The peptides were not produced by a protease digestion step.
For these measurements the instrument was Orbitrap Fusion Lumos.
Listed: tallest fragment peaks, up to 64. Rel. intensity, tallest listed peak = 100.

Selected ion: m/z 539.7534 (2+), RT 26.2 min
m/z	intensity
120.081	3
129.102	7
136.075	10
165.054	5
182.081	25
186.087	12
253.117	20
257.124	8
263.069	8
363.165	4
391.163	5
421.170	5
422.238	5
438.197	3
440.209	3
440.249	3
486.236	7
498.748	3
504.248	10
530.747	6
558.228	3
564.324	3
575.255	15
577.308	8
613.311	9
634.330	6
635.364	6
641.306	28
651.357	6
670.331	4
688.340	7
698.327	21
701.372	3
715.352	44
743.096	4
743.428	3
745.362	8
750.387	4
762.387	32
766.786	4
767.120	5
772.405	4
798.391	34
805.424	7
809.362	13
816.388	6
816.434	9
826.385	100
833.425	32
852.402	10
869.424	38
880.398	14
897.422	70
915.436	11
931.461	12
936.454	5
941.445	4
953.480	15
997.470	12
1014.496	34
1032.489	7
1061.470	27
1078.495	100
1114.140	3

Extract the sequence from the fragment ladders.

The precursor at m/z 539.7534 with charge 2+ has a neutral mass of 1077.492 Da.

y series, C-terminal residue first, counted from water plus a proton (19.018):
y1 182.081: +163.063 = Y
y2 253.117: +71.036 = A
y4 438.197: +185.080 = a gap that may be A + N, or G + Q (this step gives no order)
y5 575.255: +137.058 = H
y6 688.340: +113.085 = L/I
y7 816.434: +128.094 = K
y8 931.461: +115.027 = D
Gap from the last y ion to MH+: 147.04 = M(+15.99)

b series (read from the N-terminus; start 1.007, a proton):
b2 263.069: +262.062 = a gap that may be D + M(+15.99), or M + M (this step gives no order)
b3 391.163: +128.094 = K
b4 504.248: +113.085 = L/I
b5 641.306: +137.058 = H
b6 698.327: +57.021 = G
b7 826.385: +128.058 = Q
b8 897.422: +71.037 = A
Difference between MH+ less water and the last b ion: 163.07 = Y

The assignment is M[Oxidation]DKIHGQAY, and calculation gives its mass as 1077.491 Da. Note that the steps do not separate L from I.

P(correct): 99%
Labelled peaks: 826.385 = b7 | 1078.495 = precursor | 897.422 = b8 | 869.424 = a8 | 798.391 = a7 | 833.425 = b8-CH4SO | 762.387 = b7-CH4SO | 641.306 = b5 | 182.081 = y1 | 698.327 = b6 | 253.117 = y2 | 575.255 = y5 | 880.398 = b8-NH3 | 809.362 = b7-NH3 | 186.087 = internal GQ | 931.461 = y8 | 504.248 = b4 | 136.075 = imm(Y) | 816.434 = y7 | 613.311 = a5 | 257.124 = internal GQA | 577.308 = b5-CH4SO | 263.069 = b2 | 688.340 = y6 | 486.236 = b4-H2O | 530.747 = precursor-H2O^2+ | 634.330 = b6-CH4SO | 391.163 = b3 | 421.170 = y4-NH3 | 363.165 = a3 | 670.331 = a6 | 440.209 = b8-H2O^2+ | 440.249 = b4-CH4SO | 558.228 = y5-NH3 | 438.197 = y4